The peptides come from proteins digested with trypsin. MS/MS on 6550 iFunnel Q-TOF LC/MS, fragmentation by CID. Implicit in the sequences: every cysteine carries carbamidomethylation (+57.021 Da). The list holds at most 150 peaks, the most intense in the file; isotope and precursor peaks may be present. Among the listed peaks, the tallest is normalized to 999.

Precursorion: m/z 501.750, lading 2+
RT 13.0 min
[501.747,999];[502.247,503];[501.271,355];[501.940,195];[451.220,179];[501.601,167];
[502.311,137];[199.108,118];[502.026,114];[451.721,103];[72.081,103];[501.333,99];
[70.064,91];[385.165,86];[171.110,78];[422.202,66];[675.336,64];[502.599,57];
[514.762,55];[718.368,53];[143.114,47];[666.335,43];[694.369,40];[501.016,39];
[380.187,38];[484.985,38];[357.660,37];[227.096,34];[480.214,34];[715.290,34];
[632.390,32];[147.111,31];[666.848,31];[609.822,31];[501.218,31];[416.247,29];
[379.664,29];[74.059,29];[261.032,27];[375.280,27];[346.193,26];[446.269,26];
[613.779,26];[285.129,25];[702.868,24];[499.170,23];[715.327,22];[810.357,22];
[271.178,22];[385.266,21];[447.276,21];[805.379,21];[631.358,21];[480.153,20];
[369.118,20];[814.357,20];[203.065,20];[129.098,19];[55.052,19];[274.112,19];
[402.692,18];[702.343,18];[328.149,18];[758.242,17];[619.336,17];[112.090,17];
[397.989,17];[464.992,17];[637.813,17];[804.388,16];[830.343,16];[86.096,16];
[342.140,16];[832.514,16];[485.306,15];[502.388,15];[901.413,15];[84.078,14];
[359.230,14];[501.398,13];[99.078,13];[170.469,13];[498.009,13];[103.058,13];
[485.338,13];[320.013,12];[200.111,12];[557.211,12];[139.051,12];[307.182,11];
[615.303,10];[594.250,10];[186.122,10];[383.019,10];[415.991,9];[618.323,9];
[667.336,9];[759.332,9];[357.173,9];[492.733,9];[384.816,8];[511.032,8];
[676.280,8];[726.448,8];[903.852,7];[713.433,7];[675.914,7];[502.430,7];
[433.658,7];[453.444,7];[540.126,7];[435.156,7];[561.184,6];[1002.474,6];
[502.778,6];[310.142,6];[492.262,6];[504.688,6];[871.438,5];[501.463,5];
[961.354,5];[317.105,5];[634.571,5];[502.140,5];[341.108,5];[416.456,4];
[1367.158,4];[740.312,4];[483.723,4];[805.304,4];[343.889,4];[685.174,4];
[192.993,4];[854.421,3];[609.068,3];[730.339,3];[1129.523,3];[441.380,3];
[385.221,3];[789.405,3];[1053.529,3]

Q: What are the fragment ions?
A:
| m/z | ion |
|---|---|
| 70.064 | Imm-P |
| 74.059 | a1 |
| 86.096 | Imm-L/I |
| 171.110 | a2 |
| 199.108 | b2 |
| 200.111 | b2 13C |
| 271.178 | y2-NH3 |
| 310.142 | b3-H2O |
| 317.105 | int. GGDS |
| 328.149 | b3 |
| 357.173 | a4 |
| 385.165 | b4 |
| 402.692 | y8^2+ |
| 446.269 | y4 |
| 451.220 | y9^2+ |
| 451.721 | y9^2+ 13C |
| 492.733 | precursor-H2O^2+ |
| 501.747 | precursor^2+ |
| 557.211 | b6 |
| 618.323 | y6 |
| 675.336 | y7 |
| 715.290 | b8 |
| 804.388 | y8 |
| 810.357 | b9-H2O |
| 1002.474 | precursor |

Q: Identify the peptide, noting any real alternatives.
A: TPEGGDSALR, probability 0.90

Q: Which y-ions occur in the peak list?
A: y4, y6, y7, y8 and y9.

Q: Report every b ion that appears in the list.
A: b2, b3, b4, b6 and b8.